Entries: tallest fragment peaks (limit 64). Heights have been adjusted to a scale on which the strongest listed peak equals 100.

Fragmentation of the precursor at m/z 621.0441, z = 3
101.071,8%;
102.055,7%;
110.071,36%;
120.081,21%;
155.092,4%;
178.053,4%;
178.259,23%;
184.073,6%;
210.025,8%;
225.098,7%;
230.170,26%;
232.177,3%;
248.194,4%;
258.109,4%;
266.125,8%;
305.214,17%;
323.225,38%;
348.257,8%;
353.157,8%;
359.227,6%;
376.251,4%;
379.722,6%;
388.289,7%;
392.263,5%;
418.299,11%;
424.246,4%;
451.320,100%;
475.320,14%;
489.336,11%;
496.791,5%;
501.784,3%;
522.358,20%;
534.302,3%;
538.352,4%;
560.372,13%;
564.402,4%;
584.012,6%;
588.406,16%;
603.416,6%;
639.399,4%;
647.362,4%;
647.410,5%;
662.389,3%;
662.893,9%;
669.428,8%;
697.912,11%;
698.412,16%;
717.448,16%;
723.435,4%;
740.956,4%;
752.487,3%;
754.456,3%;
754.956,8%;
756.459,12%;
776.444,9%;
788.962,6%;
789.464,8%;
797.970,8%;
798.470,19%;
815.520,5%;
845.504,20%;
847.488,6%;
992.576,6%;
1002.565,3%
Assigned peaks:
101.071  Q immonium
102.055  E immonium
120.081  F immonium
305.214  tag ion
348.257  a1
376.251  b1
451.320  y1
475.320  b2
522.358  y2
588.406  b3
669.428  y3
717.448  b4
756.459  y4
845.504  b5
992.576  b6
Leading candidate: (tmtpro)-AVLEQFLSFAK(tmtpro)
Chance of being right: 0.99
PTMs: a TMTpro tag on the N-terminus and a TMTpro tag on K11
Monoisotopic mass: 1860.1006 Da
Mass error: +5.3 ppm
Matched intensity: 40%
Bonds covered: 10 of 10
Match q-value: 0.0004
Protein: Neurobeachin (Nbea, Q9EPN1)
Residues the ladder does not order: none

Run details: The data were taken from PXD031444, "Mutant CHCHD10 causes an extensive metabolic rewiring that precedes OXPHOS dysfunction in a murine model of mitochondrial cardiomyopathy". The sample was obtained from Mus musculus. Recorded for this sample: material: heart. The proteins had been digested by trypsin. MS/MS on Orbitrap Fusion Lumos, fragmentation by HCD.